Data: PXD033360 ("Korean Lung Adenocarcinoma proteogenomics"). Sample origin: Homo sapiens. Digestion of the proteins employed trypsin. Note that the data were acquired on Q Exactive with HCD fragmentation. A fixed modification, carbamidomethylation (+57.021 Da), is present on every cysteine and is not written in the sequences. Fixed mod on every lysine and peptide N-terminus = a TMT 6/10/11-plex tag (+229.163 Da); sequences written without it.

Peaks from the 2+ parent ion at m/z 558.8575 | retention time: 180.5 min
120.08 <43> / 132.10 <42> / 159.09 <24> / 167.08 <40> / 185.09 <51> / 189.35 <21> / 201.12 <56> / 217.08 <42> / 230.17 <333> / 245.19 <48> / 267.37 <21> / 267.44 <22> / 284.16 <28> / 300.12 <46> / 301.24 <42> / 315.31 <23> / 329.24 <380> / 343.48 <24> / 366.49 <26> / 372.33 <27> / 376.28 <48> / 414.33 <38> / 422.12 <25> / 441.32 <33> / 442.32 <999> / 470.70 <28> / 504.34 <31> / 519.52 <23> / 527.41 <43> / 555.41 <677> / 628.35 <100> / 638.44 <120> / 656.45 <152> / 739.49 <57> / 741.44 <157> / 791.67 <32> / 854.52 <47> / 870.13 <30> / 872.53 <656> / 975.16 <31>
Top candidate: VLITTDLL (prob. 0.99)
Modified residues: only the fixed ones
Error: -0.0 ppm
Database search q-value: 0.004
Order not shown by the fragments: T5-D6
Ion assignments: 442.32 -> b2, 555.41 -> b3, 872.53 -> b6, 329.24 -> b1, 230.17 -> tag ion, 656.45 -> b4, 638.44 -> b4-H2O, 739.49 -> b5-H2O, 245.19 -> y2, 854.52 -> b6-H2O, 527.41 -> a3, 132.10 -> y1, 217.08 -> int. TD, 301.24 -> a1, 414.33 -> a2